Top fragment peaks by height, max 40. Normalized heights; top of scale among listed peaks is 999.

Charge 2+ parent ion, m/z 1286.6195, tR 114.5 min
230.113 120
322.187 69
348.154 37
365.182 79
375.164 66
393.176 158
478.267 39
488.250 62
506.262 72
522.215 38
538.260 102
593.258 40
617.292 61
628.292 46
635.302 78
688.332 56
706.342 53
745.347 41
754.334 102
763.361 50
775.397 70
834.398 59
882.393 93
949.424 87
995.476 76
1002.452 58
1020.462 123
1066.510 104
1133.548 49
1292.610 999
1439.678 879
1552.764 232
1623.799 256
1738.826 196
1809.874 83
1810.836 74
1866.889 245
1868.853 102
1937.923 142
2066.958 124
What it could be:
- SAAYIEAGADAIFPEALQSESEFR - 0.99
Elemental formula: C114H170N28O40
Theoretical neutral mass: 2571.2129 Da
Cleavages seen: 17 of 23
Precursor neutral mass: 2571.224 Da
Order taken from the database: S1-A3, P14-E15, S19-E20, S21-E22, F23-R24
Annotation:
| m/z | ion |
|---|---|
| 1292.610 | y11 |
| 1439.678 | y12 |
| 1623.799 | y14 |
| 1866.889 | y17 |
| 1552.764 | y13 |
| 1738.826 | y15 |
| 393.176 | b4 |
| 1937.923 | y18 |
| 2066.958 | y19 |
| 1020.462 | b11 |
| 230.113 | b3 |
| 1066.510 | y9 |
| 538.260 | y4 |
| 754.334 | y6 |
| 882.393 | y7 |
| 949.424 | b10 |
| 1809.874 | y16 |
| 365.182 | a4 |
| 635.302 | b6 |
| 995.476 | y8 |
| 506.262 | b5 |
| 322.187 | y2 |
| 375.164 | b4-H2O |
| 488.250 | b5-H2O |
| 617.292 | b6-H2O |
| 834.398 | b9 |
| 1002.452 | b11-H2O |
| 688.332 | b7-H2O |
| 706.342 | b7 |
| 763.361 | b8 |
| 1133.548 | b12 |
| 745.347 | b8-H2O |
| 478.267 | a5 |

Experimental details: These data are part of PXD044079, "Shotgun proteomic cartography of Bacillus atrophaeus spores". The sample was taken from Bacillus atrophaeus ATCC 9372. Conditions of this sample: strain: ATCC 9372; material: spores; extract: SDS-PAGE single band, trypsin digest. Digest: trypsin. Spectrometer: Q Exactive HF.